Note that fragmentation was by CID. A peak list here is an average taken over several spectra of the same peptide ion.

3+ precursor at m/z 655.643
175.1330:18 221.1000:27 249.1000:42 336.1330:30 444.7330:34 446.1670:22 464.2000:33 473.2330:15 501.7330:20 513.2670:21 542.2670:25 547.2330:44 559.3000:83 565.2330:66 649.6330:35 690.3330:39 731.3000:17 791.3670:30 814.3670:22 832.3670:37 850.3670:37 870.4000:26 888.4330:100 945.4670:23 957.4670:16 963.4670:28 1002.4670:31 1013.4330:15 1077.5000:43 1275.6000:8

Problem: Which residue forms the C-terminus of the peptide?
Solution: Arginine, i.e. R.

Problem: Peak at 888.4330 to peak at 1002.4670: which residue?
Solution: The distance between the peaks is 114.0340, which fits the residue mass of asparagine (N), 114.0429.

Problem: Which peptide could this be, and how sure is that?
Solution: Q(pyro)HSQTPSTLNPTMPASER
Est. probability: 99%

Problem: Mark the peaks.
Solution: a2 (221.1000), b2 (249.1000), b3 (336.1330), y8++ (444.7330), b4-H2O (446.1670), b4 (464.2000), b9-H2O++ (473.2330), y9++ (501.7330), int PSTLN (513.2670), y5-NH3 (542.2670), b5-H2O (547.2330), y5 (559.3000), b5 (565.2330), precursor-H2O+++ (649.6330), y6 (690.3330), b7-H2O (731.3000), y7 (791.3670), b8-H2O (832.3670), b8 (850.3670), y8-H2O (870.4000), y8 (888.4330), b9-H2O (945.4670), b9 (963.4670), y9 (1002.4670), b10 (1077.5000), b12 (1275.6000)